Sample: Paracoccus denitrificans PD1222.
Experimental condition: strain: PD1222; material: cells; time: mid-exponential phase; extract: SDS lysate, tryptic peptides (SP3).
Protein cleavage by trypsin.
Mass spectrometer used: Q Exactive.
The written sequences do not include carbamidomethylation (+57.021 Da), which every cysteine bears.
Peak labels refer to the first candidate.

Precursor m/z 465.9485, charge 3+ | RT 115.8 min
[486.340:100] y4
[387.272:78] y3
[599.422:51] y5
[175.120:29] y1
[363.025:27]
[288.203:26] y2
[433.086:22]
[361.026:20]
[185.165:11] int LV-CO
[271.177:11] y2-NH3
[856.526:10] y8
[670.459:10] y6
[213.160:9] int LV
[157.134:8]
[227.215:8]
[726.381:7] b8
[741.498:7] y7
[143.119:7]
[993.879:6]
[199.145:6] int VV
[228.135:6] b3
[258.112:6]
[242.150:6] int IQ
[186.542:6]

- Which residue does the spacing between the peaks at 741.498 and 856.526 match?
  For a gap of 115.028, the match is aspartate (D), with residue mass 115.027.

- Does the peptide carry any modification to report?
  No, there is none to report.

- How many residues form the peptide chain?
  Residue count: 14.

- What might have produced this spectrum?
  1. GGIQALDAALVVLR | almost certain

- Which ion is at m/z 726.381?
  The peak at m/z 726.381 comes from b8, that is, the first 8 residues (GGIQALDA), charge 1+.

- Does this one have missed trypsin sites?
  Missed sites: 0.